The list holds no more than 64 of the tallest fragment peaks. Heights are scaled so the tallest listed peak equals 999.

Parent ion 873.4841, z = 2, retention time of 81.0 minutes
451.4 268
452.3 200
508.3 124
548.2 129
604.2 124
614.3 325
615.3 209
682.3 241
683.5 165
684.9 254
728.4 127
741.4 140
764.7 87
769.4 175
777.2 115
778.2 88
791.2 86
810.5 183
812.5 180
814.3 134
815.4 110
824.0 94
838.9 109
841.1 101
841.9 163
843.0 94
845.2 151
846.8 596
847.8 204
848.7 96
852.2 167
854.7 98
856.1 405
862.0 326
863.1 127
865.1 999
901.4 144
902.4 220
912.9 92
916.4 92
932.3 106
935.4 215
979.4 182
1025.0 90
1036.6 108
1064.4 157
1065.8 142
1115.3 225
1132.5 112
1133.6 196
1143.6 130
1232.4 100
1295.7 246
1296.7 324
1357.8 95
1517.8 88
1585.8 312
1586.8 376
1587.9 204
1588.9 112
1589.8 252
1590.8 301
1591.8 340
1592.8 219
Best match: [TMTpro]-FTEYSSLYK[TMTpro] - near certain
Precursor mass error: +0.2 ppm; Share of listed intensity explained: 12%; Bond coverage: 5 of 8; Observed mass: 1744.954 Da; Residues whose order the peaks leave open: T2-E3, S5-L7
Peak assignments: {"y1": 451.4, "b1": 452.3, "y2": 614.3, "b3": 682.3, "y5": 901.4, "b7": 1132.5, "b8": 1295.7}

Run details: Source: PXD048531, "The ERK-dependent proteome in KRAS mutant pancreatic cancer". Sampled organism(s): Homo sapiens. Conditions of this sample: material: cultured cells; health: pancreatic ductal adenocarcinoma (KRAS mutant); extract: total peptides (global proteome); multiplexed conditions: SCH772984 1 uM vs vehicle (DMSO), 1 h and 24 h; fraction: 16. Digestion enzyme: trypsin. Fragmentation: CID; instrument: Orbitrap Fusion Lumos. Fragment masses are of low resolution, good to about 0.5 m/z.